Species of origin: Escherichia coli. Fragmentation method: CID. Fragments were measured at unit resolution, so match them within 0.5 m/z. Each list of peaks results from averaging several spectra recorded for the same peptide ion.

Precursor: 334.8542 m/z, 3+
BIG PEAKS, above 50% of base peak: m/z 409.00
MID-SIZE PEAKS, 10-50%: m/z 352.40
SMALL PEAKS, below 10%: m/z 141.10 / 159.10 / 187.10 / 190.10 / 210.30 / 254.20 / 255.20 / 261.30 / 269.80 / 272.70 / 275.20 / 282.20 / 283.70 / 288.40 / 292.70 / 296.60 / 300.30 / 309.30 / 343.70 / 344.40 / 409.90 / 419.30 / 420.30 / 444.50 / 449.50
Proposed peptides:
- DALQRPFR, probability 0.99
Formula: C44H71N15O12 | Bonds covered: 5 of 7 | Protein: Ferric citrate uptake sigma factor regulator FecR (fecR, P23485) | Residues: 162-169 | Order not fixed by the main ion series: P6-R8
Fragment annotation: y3 419.30; y4 2+ 288.40; y5 2+ 352.40; y6 2+ 409.00; y7 2+ 444.50; b2 187.10; b3 300.30; b5 2+ 292.70; b3-H2O 282.20; a2 159.10; y3 isotope 420.30